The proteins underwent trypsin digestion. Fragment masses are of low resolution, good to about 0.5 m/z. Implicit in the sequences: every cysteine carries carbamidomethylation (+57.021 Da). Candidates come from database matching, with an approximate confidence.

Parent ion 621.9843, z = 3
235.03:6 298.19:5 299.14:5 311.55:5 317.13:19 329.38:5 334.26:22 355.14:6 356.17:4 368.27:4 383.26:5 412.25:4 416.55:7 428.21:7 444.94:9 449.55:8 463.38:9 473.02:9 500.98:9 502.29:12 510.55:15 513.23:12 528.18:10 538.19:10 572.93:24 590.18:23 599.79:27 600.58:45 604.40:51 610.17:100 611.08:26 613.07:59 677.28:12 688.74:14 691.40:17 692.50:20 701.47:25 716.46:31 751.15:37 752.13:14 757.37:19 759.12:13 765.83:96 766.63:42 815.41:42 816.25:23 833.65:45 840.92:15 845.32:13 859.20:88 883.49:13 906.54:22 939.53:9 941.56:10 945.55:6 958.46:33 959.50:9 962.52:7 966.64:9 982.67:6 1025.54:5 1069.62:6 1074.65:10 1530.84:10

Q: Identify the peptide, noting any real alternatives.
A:
- VVYDITSKPPSTIEWE	confident, 99%

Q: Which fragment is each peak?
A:
  765.83 b14(2+)
  859.20 b15(2+)
  833.65 y14(2+)
  958.46 y8
  701.47 b13(2+)
  906.54 b8
  334.26 y2 or a3
  692.50 b13-H2O(2+)
  691.40 b6
  677.28 y5
  502.29 b9(2+)
  1530.84 b14
  959.50 y8+i
  444.94 b8-H2O(2+)
  1069.62 y9-NH3

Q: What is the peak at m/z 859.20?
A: The peak at m/z 859.20 is assigned to b15(2+), which represents the first 15 residues (VVYDITSKPPSTIEW), charge 2+.

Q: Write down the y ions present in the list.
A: y5, y8 and y14.